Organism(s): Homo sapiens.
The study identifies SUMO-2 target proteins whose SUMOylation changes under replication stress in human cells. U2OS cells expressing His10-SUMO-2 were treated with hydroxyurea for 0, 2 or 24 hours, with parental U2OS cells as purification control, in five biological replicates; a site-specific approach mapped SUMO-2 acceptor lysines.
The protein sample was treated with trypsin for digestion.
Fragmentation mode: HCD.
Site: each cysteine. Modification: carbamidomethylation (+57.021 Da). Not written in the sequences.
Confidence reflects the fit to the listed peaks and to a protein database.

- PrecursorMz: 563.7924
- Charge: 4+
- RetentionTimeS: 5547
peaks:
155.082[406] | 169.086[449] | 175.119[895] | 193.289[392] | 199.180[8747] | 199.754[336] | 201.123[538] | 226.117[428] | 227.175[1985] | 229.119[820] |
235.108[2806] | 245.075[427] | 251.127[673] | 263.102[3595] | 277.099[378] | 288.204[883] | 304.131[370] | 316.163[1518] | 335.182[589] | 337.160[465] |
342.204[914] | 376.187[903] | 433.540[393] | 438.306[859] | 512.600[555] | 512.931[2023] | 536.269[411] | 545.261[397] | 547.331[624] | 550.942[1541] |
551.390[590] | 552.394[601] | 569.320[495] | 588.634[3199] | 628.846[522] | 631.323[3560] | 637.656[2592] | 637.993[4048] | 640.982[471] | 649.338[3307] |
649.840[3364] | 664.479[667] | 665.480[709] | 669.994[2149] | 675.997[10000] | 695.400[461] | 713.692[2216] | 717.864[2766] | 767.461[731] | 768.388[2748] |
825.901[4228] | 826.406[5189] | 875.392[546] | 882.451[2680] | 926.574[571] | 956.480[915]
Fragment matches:
* 175.119 = y1
* 569.320 = y10^2+
* 649.338 = y11^2+
* 717.864 = y12^2+
* 768.388 = y13^2+
* 512.600 = y13^3+
* 825.901 = y14^2+
* 550.942 = y14^3+
* 882.451 = y15^2+
* 588.634 = y15^3+
* 637.656 = y16^3+
* 675.997 = y17^3+
* 713.692 = y18^3+
* 227.175 = b2
* 342.204 = b3
* 199.180 = a2
* 201.123 = internal-LD-CO
* 229.119 = internal-LD
* 235.108 = internal-DF-CO
* 263.102 = internal-DF
* 376.187 = internal-LDF
* 637.993 = y16^3+ 13C
* 649.840 = y11^2+ 13C
* 826.406 = y14^2+ 13C
Shortlist:
1) LLDFLDTHCITFTTAATRR (prob. 99%)
Chemical formula: C99H158N28O30S | Error: -0.6 ppm | Cleavages seen: 10 of 18 | Source protein: Structure-specific endonuclease subunit SLX4 (SLX4, Q8IY92) | Position in protein: 1797-1815 | Stretches of unproven order: I10-R18